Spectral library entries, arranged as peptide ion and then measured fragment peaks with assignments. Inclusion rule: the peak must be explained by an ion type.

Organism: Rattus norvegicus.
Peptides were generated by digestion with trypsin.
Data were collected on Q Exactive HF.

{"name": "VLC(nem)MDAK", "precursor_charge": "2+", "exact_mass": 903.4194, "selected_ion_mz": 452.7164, "peaks": [[72.081, 75, "Imm-V"], [84.081, 11, "Imm-K-NH3"], [86.097, 100, "Imm-L/I"], [88.040, 2, "Imm-D"], [104.053, 2, "Imm-M"], [129.102, 20, "y1-H2O+"], [130.086, 8, "y1-NH3+"], [147.113, 18, "y1+"], [185.165, 45, "a2+"], [200.140, 3, "y2-H2O+"], [201.123, 2, "y2-NH3+"], [213.159, 9, "b2+"], [218.150, 25, "y2+"], [314.151, 4, "int(LC(nem)-CO)"], [332.110, 6, "int(C(nem)M-CO)"], [333.176, 11, "y3+"], [342.145, 4, "int(LC(nem))"], [360.105, 4, "int(C(nem)M)"], [464.218, 5, "y4+"], [475.130, 17, "int(C(nem)MD)"], [546.171, 3, "int(C(nem)MDA)"], [692.272, 17, "y5+"], [805.353, 4, "y6+"]]}
Conf.: firm, 99%

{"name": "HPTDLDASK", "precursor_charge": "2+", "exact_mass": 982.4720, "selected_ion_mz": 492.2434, "peaks": [[70.066, 13, "Imm-P"], [84.081, 12, "Imm-K-NH3"], [86.097, 4, "Imm-L/I"], [101.108, 2, "Imm-K"], [110.072, 100, "Imm-H"], [129.102, 21, "y1-H2O+"], [130.086, 12, "y1-NH3+"], [147.113, 19, "y1+"], [171.112, 3, "int(PT-CO)"], [199.107, 4, "int(PT)"], [216.135, 5, "y2-H2O+"], [217.083, 1, "int(TD)"], [229.116, 1, "int(DL)"], [234.145, 12, "y2+"], [235.119, 47, "b2+"], [287.170, 2, "y3-H2O+"], [305.182, 14, "y3+"], [314.134, 6, "int(PTD)"], [344.144, 1, "int(DLD)"], [420.210, 5, "y4+"], [423.713, 11, "y8++"], [427.217, 3, "int(PTDL)"], [433.185, 1, "b4-H2O+"], [483.238, 12, "prec-H2O++"], [533.295, 5, "y5+"], [542.246, 7, "int(PTDLD)"], [564.276, 1, "b5+"], [613.283, 3, "int(PTDLDA)"], [648.319, 4, "y6+"], [661.292, 5, "b6-H2O+"], [679.303, 4, "b6+"], [731.357, 4, "y7-H2O+"], [732.336, 3, "b7-H2O+"], [749.368, 8, "y7+"], [819.362, 2, "b8-H2O+"], [828.408, 4, "y8-H2O+"], [846.420, 15, "y8+"]]}
Conf.: firm, 99%